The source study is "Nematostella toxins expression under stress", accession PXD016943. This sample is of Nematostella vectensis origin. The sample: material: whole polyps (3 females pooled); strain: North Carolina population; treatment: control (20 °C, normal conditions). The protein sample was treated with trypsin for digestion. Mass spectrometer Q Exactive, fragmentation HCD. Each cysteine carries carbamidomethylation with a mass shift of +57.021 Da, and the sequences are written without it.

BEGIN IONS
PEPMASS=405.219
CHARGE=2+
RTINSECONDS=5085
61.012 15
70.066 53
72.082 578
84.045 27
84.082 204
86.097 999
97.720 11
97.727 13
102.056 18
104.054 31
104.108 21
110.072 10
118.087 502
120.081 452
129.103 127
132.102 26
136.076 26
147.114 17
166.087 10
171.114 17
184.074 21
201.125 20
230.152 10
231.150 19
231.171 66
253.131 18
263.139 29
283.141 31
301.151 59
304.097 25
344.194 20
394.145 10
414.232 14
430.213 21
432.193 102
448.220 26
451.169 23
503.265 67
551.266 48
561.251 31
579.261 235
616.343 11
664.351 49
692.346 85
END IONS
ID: KGDMFLV 0.90
Modified residues: none
Elemental formula: C37H60N8O10S
Monoisotopic mass: 808.4153 Da
Share of listed intensity explained: 84%
Protein: vesicle-fusing ATPase (NEMVEDRAFT_v1g190325, A7SJ61)
Position in protein: 143-149
Measured neutral mass: 808.423 Da
Termini: one end was not made by the enzyme
Order not fixed by the main ion series: K1-D3
Interpreted peaks: 72.082 (imm. V), 84.082 (imm. K-NH3), 86.097 (imm. L/I), 104.054 (imm. M), 118.087 (y1), 120.081 (imm. F), 231.171 (y2), 283.141 (b3-H2O), 301.151 (b3), 304.097 (int. GDM), 394.145 (int. DMF), 432.193 (b4), 451.169 (int. GDMF), 551.266 (a5), 561.251 (b5-H2O), 579.261 (b5), 664.351 (a6), 692.346 (b6)